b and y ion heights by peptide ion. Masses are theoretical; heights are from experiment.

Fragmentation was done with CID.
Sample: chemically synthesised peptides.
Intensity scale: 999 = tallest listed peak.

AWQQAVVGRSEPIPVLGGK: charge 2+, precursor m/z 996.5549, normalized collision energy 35
374.240 137 (y4)
386.182 21 (b3)
473.308 11 (y5)
514.241 11 (b4)
570.361 589 (y6)
585.278 53 (b5)
655.336 21 (b12^2)
683.445 11 (y7)
684.346 53 (b6)
704.420 21 (y14^2)
711.878 21 (b13^2)
739.938 42 (y15^2)
760.404 42 (b14^2)
780.498 284 (y8)
783.415 63 (b7)
803.967 63 (y16^2)
809.939 53 (b15^2)
840.436 11 (b8)
866.481 53 (b16^2)
867.997 105 (y17^2)
894.991 21 (b17^2)
909.540 42 (y9)
923.502 21 (b18^2)
961.036 63 (y18^2)
1083.569 53 (b10)
1152.674 53 (y11)
1209.695 294 (y12)
1212.612 442 (b11)
1308.763 231 (y13)
1309.665 137 (b12)
1407.832 116 (y14)
1422.749 999 (b13)
1478.869 84 (y15)
1606.927 42 (y16)
1618.870 210 (b15)
1731.954 126 (b16)
1788.976 42 (b17)
1845.997 21 (b18)

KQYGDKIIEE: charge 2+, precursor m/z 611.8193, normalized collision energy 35
257.161 102 (b2)
277.103 193 (y2)
390.187 148 (y3)
402.211 45 (y7^2)
417.229 102 (b7^2)
420.224 125 (b3)
473.771 284 (b8^2)
477.246 34 (b4)
483.743 23 (y8^2)
503.271 91 (y4)
538.293 738 (b9^2)
547.772 159 (y9^2)
592.273 386 (b5)
631.366 227 (y5)
720.367 204 (b6)
746.393 45 (y6)
803.415 318 (y7)
833.452 386 (b7)
946.536 999 (b8)
966.478 760 (y8)
1075.578 136 (b9)
1094.536 488 (y9)

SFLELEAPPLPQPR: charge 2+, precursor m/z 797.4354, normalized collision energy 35
272.172 40 (y2)
348.192 10 (b3)
477.234 50 (b4)
497.283 280 (y4)
590.318 60 (b5)
610.367 10 (y5)
623.843 10 (y11^2)
680.385 20 (y12^2)
707.420 60 (y6)
719.361 130 (b6)
804.473 999 (y7)
875.510 260 (y8)
887.451 30 (b8)
1004.552 130 (y9)
1097.588 200 (b10)
1117.636 50 (y10)
1246.679 10 (y11)
1322.699 70 (b12)

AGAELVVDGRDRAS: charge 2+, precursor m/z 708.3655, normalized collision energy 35
329.146 100 (b4)
333.188 360 (y3)
388.686 20 (y7^2)
438.220 40 (y8^2)
442.230 230 (b5)
448.215 90 (y4)
484.762 20 (b10^2)
487.754 70 (y9^2)
541.298 320 (b6)
542.275 60 (b11^2)
544.296 609 (y10^2)
604.316 10 (y5)
608.818 90 (y11^2)
620.326 839 (b12^2)
640.366 100 (b7)
644.336 500 (y12^2)
655.844 350 (b13^2)
661.338 999 (y6)
672.847 90 (y13^2)
755.393 280 (b8)
776.365 50 (y7)
875.433 20 (y8)
968.516 80 (b10)
974.501 10 (y9)
1083.543 709 (b11)

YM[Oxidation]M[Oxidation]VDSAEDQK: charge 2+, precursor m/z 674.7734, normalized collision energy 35
275.171 180 (y2)
311.106 280 (b2)
390.198 140 (y3)
458.141 240 (b3)
519.241 190 (y4)
557.210 270 (b4)
590.278 160 (y5)
593.242 250 (y10^2)
759.269 40 (b6)
792.337 749 (y7)
830.306 90 (b7)
891.405 360 (y8)
959.349 130 (b8)
1038.441 999 (y9)
1074.375 240 (b9)
1185.476 20 (y10)
1202.434 50 (b10)

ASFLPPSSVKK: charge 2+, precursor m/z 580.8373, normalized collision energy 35
306.145 140 (b3)
371.727 100 (y7^2)
374.276 20 (y3)
419.229 90 (b4)
428.269 30 (y8^2)
501.803 80 (y9^2)
516.282 50 (b5)
545.319 40 (y10^2)
548.340 20 (y5)
645.393 50 (y6)
742.446 999 (y7)
855.530 70 (y8)
886.467 20 (b9)
1002.598 10 (y9)

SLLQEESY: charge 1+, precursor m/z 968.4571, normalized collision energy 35
314.207 50 (b3)
398.156 20 (y3)
442.266 130 (b4)
527.198 110 (y4)
571.309 330 (b5)
655.257 290 (y5)
700.351 739 (b6)
768.341 380 (y6)
787.383 999 (b7)

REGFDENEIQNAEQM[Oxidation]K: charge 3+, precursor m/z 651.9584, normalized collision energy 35
276.128 20 (y4^2)
294.148 130 (y2)
368.668 90 (y6^2)
422.207 220 (y3)
424.680 130 (b7^2)
432.698 270 (y7^2)
489.202 799 (b8^2)
490.241 110 (b4)
545.744 619 (b9^2)
551.249 639 (y4)
553.761 50 (y9^2)
605.268 90 (b5)
609.773 669 (b10^2)
610.782 150 (y10^2)
622.286 370 (y5)
666.794 230 (b11^2)
675.304 30 (y11^2)
702.313 999 (b12^2)
732.817 20 (y12^2)
734.310 120 (b6)
736.329 749 (y6)
766.834 629 (b13^2)
830.864 460 (b14^2)
848.353 210 (b7)
864.388 939 (y7)
904.381 609 (b15^2)
977.396 779 (b8)
1090.480 260 (b9)
1106.515 10 (y9)
1218.539 60 (b10)

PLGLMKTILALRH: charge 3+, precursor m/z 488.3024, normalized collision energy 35
156.077 100 (y1)
156.593 20 (y2^2)
211.144 70 (b2)
213.135 20 (y3^2)
268.166 20 (b3)
305.195 50 (y5^2)
312.178 40 (y2)
361.737 30 (y6^2)
371.220 30 (b7^2)
381.250 40 (b4)
412.261 90 (y7^2)
425.262 120 (y3)
427.762 30 (b8^2)
476.309 80 (y8^2)
496.299 170 (y4)
512.290 80 (b5)
519.823 20 (b10^2)
541.829 70 (y9^2)
576.365 20 (b11^2)
598.371 40 (y10^2)
609.383 200 (y5)
626.882 999 (y11^2)
640.385 90 (b6)
654.415 450 (b12^2)
683.424 270 (y12^2)
722.467 40 (y6)
741.433 20 (b7)
823.515 30 (y7)
854.517 30 (b8)

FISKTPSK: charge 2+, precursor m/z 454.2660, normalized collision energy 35
147.113 20 (y1)
216.626 40 (y4^2)
234.145 70 (y2)
261.160 130 (b2)
324.190 50 (y6^2)
331.198 40 (y3)
348.192 30 (b3)
380.732 50 (y7^2)
381.213 30 (b7^2)
432.245 110 (y4)
476.287 10 (b4)
560.340 50 (y5)
577.334 40 (b5)
647.372 999 (y6)
760.456 50 (y7)
761.419 70 (b7)

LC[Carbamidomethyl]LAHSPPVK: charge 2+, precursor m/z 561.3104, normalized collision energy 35
246.181 64 (y2)
274.122 397 (b2)
298.155 13 (b5^2)
332.692 64 (y6^2)
343.234 115 (y3)
368.211 13 (y7^2)
387.206 218 (b3)
390.197 26 (b7^2)
424.753 307 (y8^2)
438.723 64 (b8^2)
440.287 794 (y4)
458.243 90 (b4)
488.258 77 (b9^2)
504.768 653 (y9^2)
527.319 602 (y5)
595.302 371 (b5)
664.378 717 (y6)
682.334 692 (b6)
735.415 679 (y7)
779.387 51 (b7)
848.499 999 (y8)
876.440 13 (b8)
975.508 423 (b9)
1008.530 38 (y9)

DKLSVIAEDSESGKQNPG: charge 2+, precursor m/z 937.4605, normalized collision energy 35
287.135 10 (y3)
357.213 30 (b3)
415.194 10 (y4)
444.245 20 (b4)
543.314 120 (b5)
600.310 50 (y6)
656.398 120 (b6)
687.342 130 (y7)
727.435 70 (b7)
759.358 20 (y15^2)
794.397 100 (b15^2)
816.385 60 (y8)
851.418 999 (b16^2)
856.477 110 (b8)
879.947 290 (y17^2)
899.945 130 (b17^2)
903.417 210 (y9)
971.504 170 (b9)
1018.444 120 (y10)
1058.536 40 (b10)
1147.486 140 (y11)
1187.579 120 (b11)
1218.523 330 (y12)
1274.611 60 (b12)
1331.633 240 (b13)
1430.676 60 (y14)
1459.728 100 (b14)
1517.708 80 (y15)
1587.786 70 (b15)
1630.792 30 (y16)
1701.829 70 (b16)